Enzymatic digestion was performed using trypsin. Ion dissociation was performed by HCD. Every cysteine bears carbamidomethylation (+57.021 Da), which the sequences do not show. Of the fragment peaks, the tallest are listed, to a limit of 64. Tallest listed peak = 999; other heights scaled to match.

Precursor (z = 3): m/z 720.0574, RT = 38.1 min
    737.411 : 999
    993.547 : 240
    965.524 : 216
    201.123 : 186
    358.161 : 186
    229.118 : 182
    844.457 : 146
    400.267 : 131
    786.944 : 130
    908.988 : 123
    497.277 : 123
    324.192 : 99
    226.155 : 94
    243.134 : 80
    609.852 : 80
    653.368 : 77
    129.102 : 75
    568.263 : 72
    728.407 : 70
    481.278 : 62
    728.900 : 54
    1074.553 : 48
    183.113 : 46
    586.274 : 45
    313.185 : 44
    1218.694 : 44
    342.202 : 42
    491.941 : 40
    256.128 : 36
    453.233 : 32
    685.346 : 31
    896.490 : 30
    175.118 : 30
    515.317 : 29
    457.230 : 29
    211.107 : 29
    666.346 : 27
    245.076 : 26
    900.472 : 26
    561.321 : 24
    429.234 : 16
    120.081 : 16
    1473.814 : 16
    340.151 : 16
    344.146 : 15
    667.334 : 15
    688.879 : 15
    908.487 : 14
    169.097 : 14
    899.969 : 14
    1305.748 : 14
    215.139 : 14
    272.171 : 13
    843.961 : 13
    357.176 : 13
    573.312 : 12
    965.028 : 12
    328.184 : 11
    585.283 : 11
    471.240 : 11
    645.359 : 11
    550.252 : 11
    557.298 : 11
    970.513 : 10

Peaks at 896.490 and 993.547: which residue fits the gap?
A difference of 97.057 is observed; it matches proline (P), residue mass 97.053.

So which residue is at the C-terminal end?
Arginine, symbol R.

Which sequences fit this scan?
EVLEN[Deamidated]VPASPKPPNLGDKPR
Assignment confidence: 0.98
Next best: none

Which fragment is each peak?
internal PA 169.10
y1 175.12
a2 201.12
b2-H2O 211.11
internal LE-CO 215.14
internal PK 226.16
b2 229.12
internal LE 243.13
internal EN[Deamidated] 245.08
internal PAS 256.13
y2 272.17
internal SPK 313.19
b3-H2O 324.19
internal LEN[Deamidated]-H2O 340.15
b3 342.20
internal EN[Deamidated]V 344.15
internal LEN[Deamidated] 358.16
y3 400.27
b4-H2O 453.23
internal VLEN[Deamidated] 457.23
b4 471.24
internal PASPK 481.28
y9++ 497.28
y10++ 561.32
b5-H2O 568.26
b5 586.27
y11++ 609.85
y12++ 653.37
b6-H2O 667.33
b6 685.35
y13++ 688.88
y14-H2O++ 728.41
y14-NH3++ 728.90
y14++ 737.41
y15++ 786.94
y16++ 844.46
y8 896.49
y17-H2O++ 899.97
y17-NH3++ 900.47
y17++ 908.99
y18++ 965.52
y9 993.55
y11 1218.69
y14 1473.81

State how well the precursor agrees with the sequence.
Error +3.4 ppm vs. calculated m/z 720.0549.